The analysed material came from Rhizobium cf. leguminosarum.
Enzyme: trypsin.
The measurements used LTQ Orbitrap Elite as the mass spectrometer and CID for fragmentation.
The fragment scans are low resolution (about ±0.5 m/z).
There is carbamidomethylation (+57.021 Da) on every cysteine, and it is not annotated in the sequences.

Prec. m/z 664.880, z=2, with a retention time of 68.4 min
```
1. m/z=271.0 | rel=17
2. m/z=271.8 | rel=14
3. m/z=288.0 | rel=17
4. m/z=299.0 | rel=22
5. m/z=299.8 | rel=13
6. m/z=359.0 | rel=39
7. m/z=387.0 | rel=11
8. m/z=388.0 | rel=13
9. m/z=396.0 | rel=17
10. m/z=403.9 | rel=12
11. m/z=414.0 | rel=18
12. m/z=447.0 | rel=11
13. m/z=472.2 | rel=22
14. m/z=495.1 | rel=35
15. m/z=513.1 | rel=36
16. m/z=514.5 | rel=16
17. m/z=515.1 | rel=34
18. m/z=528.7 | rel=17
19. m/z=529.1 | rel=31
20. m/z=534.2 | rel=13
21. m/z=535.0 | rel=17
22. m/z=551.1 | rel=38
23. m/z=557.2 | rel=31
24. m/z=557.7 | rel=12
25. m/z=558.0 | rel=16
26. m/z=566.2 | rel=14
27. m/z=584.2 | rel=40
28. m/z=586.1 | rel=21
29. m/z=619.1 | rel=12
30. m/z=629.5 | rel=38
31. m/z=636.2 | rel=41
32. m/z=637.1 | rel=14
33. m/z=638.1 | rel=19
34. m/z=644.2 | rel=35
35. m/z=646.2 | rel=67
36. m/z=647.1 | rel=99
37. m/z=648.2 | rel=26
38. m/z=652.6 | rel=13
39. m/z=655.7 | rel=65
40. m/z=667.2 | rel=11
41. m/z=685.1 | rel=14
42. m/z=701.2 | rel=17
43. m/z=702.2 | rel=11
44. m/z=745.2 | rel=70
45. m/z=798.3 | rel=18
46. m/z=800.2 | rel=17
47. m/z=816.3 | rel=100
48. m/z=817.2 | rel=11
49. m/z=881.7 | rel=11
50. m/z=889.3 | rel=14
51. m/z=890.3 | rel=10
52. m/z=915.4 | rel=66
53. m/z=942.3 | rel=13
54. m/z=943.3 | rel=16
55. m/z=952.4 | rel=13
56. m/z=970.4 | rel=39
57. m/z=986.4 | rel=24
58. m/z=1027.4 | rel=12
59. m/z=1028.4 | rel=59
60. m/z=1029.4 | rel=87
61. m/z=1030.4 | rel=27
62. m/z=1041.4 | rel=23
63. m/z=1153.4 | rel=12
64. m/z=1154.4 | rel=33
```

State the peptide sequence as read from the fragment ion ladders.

Precursor (2+) at m/z 664.880: neutral mass 1327.745 Da.

y ions read from the C-terminal end; the starting point is water plus a proton (19.018):
y2 288.0: +269.0 = possibly L/I + R
y3 359.0: +71.0 = A
y4 472.2: +113.2 = L/I
y5 529.1: +56.9 = G
y6 644.2: +115.1 = D
y7 745.2: +101.0 = T
y8 816.3: +71.1 = A
y9 915.4: +99.1 = V
y10 986.4: +71.0 = A
From the final y ion to the whole peptide (MH+): 342.4 = possibly R + W

In the b series, reading runs from the N-terminus and begins at a proton (1.007):
b? 414.0: +413.0 = residues left unassigned
b? 513.1: +99.1 = V
b? 584.2: +71.1 = A
b? 685.1: +100.9 = T
b? 800.2: +115.1 = D
b? 970.4: +170.2 = possibly A + V, or G + L/I
b? 1041.4: +71.0 = A
b? 1154.4: +113.0 = L/I
Gap from the last b ion to MH+ - H2O: 156.3 = R

Putting the steps together: [342.4 Da]AVATDGLALR. This is not a full sequence. L = Leu or Ile.

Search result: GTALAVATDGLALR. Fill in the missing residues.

GTAL accounts for the 342.4 gap (calc. 342.190).
Calculated mass 1327.746 Da; observed 1327.745 Da.

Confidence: firm
Fragment ions:
288.0  y2
359.0  y3
472.2  y4
529.1  y5
644.2  y6
745.2  y7
816.3  y8
915.4  y9
986.4  y10
636.2  y13^2
414.0  b5
513.1  b6
584.2  b7
685.1  b8
800.2  b9
970.4  b11
1041.4  b12
1154.4  b13
271.0  y2-NH3
396.0  b5-H2O
495.1  b6-H2O
566.2  b7-H2O
667.2  b8-H2O
952.4  b11-H2O
655.7  precursor-H2O^2
817.2  y8+i